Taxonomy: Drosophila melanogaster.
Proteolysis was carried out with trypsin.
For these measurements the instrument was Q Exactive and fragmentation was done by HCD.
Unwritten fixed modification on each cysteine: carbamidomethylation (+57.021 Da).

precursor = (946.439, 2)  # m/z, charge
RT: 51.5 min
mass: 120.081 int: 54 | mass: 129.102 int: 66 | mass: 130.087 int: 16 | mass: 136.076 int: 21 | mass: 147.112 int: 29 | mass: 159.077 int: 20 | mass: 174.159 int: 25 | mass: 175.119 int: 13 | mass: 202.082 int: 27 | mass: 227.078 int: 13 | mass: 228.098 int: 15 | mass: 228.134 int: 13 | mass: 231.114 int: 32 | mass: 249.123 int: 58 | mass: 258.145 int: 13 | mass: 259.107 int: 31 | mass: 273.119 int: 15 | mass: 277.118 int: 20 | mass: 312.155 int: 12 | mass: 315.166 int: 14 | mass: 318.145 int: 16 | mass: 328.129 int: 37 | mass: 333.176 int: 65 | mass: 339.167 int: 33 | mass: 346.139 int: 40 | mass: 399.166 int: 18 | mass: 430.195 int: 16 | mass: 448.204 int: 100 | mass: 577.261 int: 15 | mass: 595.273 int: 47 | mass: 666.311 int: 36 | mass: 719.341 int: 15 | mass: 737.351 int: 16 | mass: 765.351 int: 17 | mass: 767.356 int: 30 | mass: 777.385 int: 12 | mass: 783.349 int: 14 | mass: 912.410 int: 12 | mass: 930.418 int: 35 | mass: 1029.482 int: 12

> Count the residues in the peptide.
17 residues long.

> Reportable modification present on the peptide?
Yes, the peptide has deamidation on N14.

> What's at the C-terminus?
Lysine (K).

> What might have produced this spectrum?
EFSANSNLVYTAFN(deam)GEK
Conf.: firm
Also possible: none

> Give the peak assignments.
y1+ 147.11, y3+ 333.18, y4+ 448.20, y5+ 595.27, y6+ 666.31, y7+ 767.36, y8+ 930.42, y9+ 1029.48, b2+ 277.12, y1-H2O+ 129.10, y1-NH3+ 130.09, y2-H2O+ 258.15, y3-H2O+ 315.17, y4-H2O+ 430.20, y5-H2O+ 577.26, y8-H2O+ 912.41, b2-H2O+ 259.11, b3-H2O+ 346.14, a2+ 249.12, int SA 159.08, int NS 202.08, int NL 228.13, int SAN 273.12, F immonium 120.08, Y immonium 136.08

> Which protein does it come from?
Apolipophorins (apolpp, Q9V496), residues 1594 to 1610.

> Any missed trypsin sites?
None present.

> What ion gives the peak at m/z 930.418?
Identity of m/z 930.418: y8+ - the last 8 residues (YTAFNGEK), charge 1+.